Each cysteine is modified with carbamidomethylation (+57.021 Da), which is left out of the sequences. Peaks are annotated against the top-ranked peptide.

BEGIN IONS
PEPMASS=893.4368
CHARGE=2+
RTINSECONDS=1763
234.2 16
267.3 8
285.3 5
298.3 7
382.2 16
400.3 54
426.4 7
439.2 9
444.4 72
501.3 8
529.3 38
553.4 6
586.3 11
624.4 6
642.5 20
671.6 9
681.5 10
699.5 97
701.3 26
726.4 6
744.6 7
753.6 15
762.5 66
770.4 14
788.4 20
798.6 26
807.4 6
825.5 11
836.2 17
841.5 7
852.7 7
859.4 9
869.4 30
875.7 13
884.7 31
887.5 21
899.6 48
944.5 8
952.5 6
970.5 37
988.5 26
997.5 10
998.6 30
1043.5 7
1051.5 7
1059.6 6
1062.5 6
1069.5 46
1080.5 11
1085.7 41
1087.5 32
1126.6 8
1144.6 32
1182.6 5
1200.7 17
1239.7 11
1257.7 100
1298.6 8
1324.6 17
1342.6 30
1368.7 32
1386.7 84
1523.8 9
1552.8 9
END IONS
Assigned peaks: 234.2 [y2 +SK], 444.4 [y4 +PL], 642.5 [y6 +PT], 699.5 [y7 +G], 798.6 [y8 +V], 899.6 [y9 +T], 998.6 [y10 +V], 1085.7 [y11 +S], 1200.7 [y12 +D], 1257.7 [y13 +G], 1386.7 [y14 +E], 1523.8 [y15 +H], 762.5 [y15++], 836.2 [y16++ +F], 400.3 [b3 +DFH], 529.3 [b4 +E], 586.3 [b5 +G], 701.3 [b6 +D], 788.4 [b7 +S], 887.5 [b8 +V], 988.5 [b9 +T], 1087.5 [b10 +V], 1144.6 [b11 +G], 1342.6 [b13 +PT], 1552.8 [b15 +PL], 426.4 [y4-H2O], 624.4 [y6-H2O], 681.5 [y7-H2O], 1182.6 [y12-H2O], 1239.7 [y13-H2O], 753.6 [y15-H2O++], 382.2 [b3-H2O], 770.4 [b7-H2O], 869.4 [b8-H2O], 970.5 [b9-H2O], 1069.5 [b10-H2O], 1126.6 [b11-H2O], 1324.6 [b13-H2O], 501.3 [a4], 859.4 [a8], 1059.6 [a10], 884.7 [precursor-H2O++]
Suggested sequence: DFHEGDSVTVGPTPLSK
Estimated confidence: very high, 99%
Modifications: none; Elemental formula: C78H120N20O28; Calculated monoisotopic mass: 1784.8581 Da; Precursor mass error: +0.5 ppm; Explained intensity: 86%; Bonds covered: 13 of 16; Precursor neutral mass: 1784.859 Da; Stretches of unproven order: P12-T13, P14-L15, S16-K17

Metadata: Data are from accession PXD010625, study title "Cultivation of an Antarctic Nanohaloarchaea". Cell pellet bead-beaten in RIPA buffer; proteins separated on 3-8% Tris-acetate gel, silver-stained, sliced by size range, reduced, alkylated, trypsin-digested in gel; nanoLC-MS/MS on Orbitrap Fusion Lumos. Recorded for this sample: run type: fraction series; organism: Candidatus Nanohaloarchaeum antarcticus with Halorubrum lacusprofundi (enrichment co-culture); material: cells (whole cell protein extract); extract: SDS-PAGE gel slice, in-gel trypsin digest; fraction: gel slice below 52 kDa. The peptides result from digestion with trypsin. MS/MS acquired on Orbitrap Fusion Lumos. Low-resolution MS/MS; allow 0.5 m/z on fragment masses.